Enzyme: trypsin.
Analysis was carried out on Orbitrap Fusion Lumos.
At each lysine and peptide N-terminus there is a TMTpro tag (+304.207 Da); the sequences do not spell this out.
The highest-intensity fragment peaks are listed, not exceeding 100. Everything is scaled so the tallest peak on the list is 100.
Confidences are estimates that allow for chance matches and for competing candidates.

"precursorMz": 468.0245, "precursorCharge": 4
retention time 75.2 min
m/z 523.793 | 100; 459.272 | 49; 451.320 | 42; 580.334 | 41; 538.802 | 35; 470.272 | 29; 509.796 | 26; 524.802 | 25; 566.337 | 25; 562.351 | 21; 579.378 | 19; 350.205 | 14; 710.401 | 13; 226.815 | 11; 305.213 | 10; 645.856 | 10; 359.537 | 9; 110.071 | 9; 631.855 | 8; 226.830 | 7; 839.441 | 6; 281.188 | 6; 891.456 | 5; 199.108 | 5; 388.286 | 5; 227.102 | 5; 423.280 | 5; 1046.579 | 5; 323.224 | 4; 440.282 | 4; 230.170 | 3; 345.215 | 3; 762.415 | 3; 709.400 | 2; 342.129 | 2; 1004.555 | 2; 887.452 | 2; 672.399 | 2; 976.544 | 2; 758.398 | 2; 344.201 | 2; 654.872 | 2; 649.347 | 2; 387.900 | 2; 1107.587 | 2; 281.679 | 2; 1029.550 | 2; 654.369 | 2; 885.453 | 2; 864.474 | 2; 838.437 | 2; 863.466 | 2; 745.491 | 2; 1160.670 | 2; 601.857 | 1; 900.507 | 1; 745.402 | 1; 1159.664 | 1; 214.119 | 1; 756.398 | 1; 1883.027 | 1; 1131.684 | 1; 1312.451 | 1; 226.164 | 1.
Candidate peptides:
1) LDRIDELMQK, 99%
Modified residues: only the fixed ones
Share of listed intensity explained: 51%
Bonds covered: 6 of 9
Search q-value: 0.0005
Precursor neutral mass: 1868.069 Da
Order taken from the database: L1-R3, I4-D5
Ion assignments:
m/z 226.164: y1²⁺
m/z 281.679: y2-NH3²⁺
m/z 305.213: cleaved tag
m/z 345.215: b3²⁺
m/z 451.320: y1
m/z 459.272: b5²⁺
m/z 523.793: b6²⁺
m/z 562.351: y2-NH3
m/z 579.378: y2
m/z 580.334: b7²⁺
m/z 645.856: b8²⁺
m/z 672.399: b3-NH3
m/z 900.507: b5-NH3
m/z 1029.550: b6-NH3
m/z 1046.579: b6
m/z 1159.664: b7
m/z 1160.670: b7 iso1